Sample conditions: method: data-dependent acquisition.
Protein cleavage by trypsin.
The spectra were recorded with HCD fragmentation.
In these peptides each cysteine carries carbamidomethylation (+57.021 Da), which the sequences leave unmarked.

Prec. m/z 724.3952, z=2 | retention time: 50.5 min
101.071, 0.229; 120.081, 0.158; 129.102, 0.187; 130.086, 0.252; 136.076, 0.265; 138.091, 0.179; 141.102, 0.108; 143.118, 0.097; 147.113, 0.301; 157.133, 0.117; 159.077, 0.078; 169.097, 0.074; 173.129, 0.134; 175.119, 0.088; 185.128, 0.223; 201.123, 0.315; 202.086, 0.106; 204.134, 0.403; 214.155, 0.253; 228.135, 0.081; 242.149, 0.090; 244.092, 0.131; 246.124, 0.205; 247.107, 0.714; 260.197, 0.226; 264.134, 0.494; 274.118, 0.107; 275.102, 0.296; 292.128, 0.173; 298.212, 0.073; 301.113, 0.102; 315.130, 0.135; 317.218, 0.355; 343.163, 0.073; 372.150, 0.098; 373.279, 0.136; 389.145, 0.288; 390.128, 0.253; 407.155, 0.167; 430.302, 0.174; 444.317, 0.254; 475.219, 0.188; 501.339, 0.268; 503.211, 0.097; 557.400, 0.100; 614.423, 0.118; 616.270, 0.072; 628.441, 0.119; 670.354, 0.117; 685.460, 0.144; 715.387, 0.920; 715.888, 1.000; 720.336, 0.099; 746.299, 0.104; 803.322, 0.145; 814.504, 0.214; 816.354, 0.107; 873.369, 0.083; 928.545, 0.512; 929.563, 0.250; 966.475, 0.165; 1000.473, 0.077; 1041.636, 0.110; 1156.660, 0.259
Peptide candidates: no confident match